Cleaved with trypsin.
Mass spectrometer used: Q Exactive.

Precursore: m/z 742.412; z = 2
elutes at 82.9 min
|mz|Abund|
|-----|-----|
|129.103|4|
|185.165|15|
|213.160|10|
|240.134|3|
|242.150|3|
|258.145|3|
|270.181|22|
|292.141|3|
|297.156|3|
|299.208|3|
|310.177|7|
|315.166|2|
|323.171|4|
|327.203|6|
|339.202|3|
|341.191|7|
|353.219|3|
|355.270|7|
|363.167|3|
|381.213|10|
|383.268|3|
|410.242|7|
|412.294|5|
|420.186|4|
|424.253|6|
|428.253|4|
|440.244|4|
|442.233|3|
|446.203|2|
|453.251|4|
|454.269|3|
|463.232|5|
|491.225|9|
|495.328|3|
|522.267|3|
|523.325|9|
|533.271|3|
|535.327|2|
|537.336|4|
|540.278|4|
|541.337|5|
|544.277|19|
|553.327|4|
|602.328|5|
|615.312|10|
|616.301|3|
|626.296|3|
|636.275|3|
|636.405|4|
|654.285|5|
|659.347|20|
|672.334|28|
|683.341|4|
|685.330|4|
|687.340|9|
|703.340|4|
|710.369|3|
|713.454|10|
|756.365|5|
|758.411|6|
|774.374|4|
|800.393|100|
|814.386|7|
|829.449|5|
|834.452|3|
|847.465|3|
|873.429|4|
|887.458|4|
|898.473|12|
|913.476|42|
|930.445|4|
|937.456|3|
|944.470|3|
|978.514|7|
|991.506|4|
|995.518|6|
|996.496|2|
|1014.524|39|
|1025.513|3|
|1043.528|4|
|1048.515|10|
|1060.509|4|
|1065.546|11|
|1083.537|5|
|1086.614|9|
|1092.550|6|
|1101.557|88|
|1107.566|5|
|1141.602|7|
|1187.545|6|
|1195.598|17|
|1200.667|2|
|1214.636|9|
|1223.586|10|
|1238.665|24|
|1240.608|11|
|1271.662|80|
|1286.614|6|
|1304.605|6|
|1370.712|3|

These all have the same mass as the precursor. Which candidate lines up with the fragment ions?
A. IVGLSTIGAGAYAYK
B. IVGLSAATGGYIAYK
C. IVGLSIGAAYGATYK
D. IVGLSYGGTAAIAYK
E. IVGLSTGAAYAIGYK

Option: A; peptide: IVGLSTIGAGAYAYK. Tally of matched b and y ions: 14 for A, 11 for B, 9 for C, 10 for D and 10 for E.

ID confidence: 99%
Ion assignments: 800.393 -> y8; 1101.557 -> y11; 1271.662 -> y13; 913.476 -> y9; 1014.524 -> y10; 672.334 -> y6; 270.181 -> b3; 544.277 -> y4; 185.165 -> a2; 615.312 -> y5; 213.160 -> b2; 381.213 -> y3; 1214.636 -> y12; 310.177 -> y2; 355.270 -> a4; 1083.537 -> y11-H2O; 129.103 -> y1-H2O; 258.145 -> int. GLS; 363.167 -> int. AGAY; 240.134 -> int. GLS-H2O; 383.268 -> b4; 242.150 -> int. IGA